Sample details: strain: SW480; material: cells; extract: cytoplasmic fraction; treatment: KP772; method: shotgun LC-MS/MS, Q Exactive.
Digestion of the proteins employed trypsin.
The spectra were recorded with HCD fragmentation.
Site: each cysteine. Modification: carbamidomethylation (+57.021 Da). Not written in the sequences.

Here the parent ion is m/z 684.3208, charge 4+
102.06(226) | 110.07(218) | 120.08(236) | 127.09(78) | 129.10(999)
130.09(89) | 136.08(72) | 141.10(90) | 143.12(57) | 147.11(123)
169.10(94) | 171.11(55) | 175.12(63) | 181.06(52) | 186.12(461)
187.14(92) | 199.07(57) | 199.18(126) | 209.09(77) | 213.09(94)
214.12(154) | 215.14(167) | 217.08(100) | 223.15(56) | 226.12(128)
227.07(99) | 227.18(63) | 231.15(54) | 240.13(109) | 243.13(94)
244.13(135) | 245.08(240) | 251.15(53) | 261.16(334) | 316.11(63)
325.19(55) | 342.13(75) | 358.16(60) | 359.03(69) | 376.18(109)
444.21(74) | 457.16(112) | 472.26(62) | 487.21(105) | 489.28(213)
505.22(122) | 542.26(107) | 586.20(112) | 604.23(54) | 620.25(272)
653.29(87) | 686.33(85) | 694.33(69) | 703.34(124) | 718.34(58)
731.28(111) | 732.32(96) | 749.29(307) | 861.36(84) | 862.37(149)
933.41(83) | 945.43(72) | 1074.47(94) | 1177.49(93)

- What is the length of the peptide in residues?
  23 residues long.

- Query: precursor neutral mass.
  It is 2733.254 Da, since (m/z − 1.00728) × 4 gives that value.

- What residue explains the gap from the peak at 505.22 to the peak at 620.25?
  It works out to 115.03, which fits aspartate (D) (residue mass 115.03).

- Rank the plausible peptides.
  NVKFPDEDEILEKDEALEDEDNK
Assignment confidence: 99%
Lower-ranked matches: none close

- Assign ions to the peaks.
  129.10 y1-H2O; 186.12 a2; 261.16 y2; 749.29 y6; 620.25 y5; 245.08 internal DE; 120.08 imm(F); 102.06 imm(E); 489.28 b4; 215.14 internal EI-CO; 214.12 b2; 862.37 y7; 244.13 y2-NH3; 199.18 internal IL-CO; 147.11 y1; 505.22 y4; 457.16 internal PDED; 586.20 internal PDEDE; 731.28 y6-H2O; 376.18 y3; 487.21 y4-H2O; 217.08 internal DE-CO; 227.07 internal DE-H2O; 1074.47 b9; 213.09 internal PD; 243.13 internal EI; 1177.49 y10; 130.09 y1-NH3; 653.29 y11++; 933.41 y8; 342.13 internal PDE; 444.21 internal KDEA; 945.43 b8; 316.11 internal DEA; 227.18 internal IL; 472.26 b4-NH3; 358.16 internal DEI; 325.19 b3-NH3

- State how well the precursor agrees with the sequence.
  Compared with the calculated m/z (684.3199), the error amounts to +1.3 ppm.

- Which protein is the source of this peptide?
  Eukaryotic translation initiation factor 2 subunit 2 (EIF2S2, P20042), residues 130 to 152.

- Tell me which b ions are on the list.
  b2, b4, b8 and b9.